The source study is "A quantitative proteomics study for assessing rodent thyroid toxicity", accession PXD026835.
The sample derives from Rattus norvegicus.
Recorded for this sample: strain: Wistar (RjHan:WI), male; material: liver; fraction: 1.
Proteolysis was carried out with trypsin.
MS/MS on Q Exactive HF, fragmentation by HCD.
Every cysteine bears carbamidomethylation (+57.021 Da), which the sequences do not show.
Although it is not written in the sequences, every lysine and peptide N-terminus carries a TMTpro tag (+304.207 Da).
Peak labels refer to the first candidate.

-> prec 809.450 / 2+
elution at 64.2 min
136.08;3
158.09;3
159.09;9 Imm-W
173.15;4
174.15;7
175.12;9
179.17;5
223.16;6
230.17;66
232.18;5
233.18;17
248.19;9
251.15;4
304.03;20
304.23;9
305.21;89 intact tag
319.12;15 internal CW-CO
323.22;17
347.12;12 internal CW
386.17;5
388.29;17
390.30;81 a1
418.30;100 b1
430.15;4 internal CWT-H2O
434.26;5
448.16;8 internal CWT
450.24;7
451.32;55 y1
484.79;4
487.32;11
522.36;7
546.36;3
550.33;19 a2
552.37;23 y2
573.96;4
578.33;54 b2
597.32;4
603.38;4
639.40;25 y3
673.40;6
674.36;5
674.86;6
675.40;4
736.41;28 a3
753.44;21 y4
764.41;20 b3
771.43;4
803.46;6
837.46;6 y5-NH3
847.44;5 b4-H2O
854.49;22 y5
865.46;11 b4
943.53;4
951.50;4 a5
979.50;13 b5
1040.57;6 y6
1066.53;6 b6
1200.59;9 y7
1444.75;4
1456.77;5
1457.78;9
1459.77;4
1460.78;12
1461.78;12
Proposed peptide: ICWTNSTK [high]
PTMs: only the fixed ones
Calculated mass: 1616.8842 Da
Backbone bonds with an ion: 7 of 7
Taxon: Rattus norvegicus
Order not shown by the fragments: none